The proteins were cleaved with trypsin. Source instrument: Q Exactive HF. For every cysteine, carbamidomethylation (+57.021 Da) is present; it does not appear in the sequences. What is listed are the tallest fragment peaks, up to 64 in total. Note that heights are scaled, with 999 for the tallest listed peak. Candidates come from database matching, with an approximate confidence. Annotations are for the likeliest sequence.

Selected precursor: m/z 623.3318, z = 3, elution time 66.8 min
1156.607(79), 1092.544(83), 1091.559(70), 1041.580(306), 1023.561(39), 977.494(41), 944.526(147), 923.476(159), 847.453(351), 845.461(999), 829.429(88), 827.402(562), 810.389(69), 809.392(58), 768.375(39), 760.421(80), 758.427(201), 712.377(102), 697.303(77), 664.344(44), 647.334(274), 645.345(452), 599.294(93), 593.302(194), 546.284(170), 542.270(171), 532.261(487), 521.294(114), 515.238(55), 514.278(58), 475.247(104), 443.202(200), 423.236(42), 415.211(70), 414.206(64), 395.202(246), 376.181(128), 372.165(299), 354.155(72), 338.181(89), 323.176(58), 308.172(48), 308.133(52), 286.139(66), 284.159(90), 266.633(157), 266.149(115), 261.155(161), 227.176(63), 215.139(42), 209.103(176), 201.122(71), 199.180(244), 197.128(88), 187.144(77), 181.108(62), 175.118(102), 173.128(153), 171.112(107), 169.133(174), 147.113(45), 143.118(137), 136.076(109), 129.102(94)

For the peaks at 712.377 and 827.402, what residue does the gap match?
The gap equals 115.025 and corresponds to aspartate (D), which has a residue mass of 115.027.

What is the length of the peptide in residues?
The peptide has 17 residues.

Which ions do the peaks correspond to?
175.118	y1
338.181	y2
395.202	y3
532.261	y4
266.633	y4²⁺
645.345	y5
323.176	y5²⁺
758.427	y6
845.461	y7
423.236	y7²⁺
944.526	y8
1041.580	y9
521.294	y9²⁺
1156.607	y10
372.165	b3
443.202	b4
542.270	b5
599.294	b6
712.377	b7
827.402	b8
414.206	b8²⁺
515.238	y4-NH3
1023.561	y9-H2O
354.155	b3-H2O
809.392	b8-H2O
1092.544	b11-H2O
514.278	a5
143.118	internal AV-CO
169.133	internal PV-CO
171.112	internal AV
173.128	internal SI-CO
181.108	internal AH-CO
197.128	internal PV
199.180	internal II-CO
201.122	internal SI
209.103	internal AH
227.176	internal II
266.149	internal PVS-H2O
284.159	internal PVS
286.139	internal GLD
308.172	internal HAV
136.076	immonium Y

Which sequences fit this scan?
YAHAVGLDPVSIIHGYR - very strong

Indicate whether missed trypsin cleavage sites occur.
No missed sites.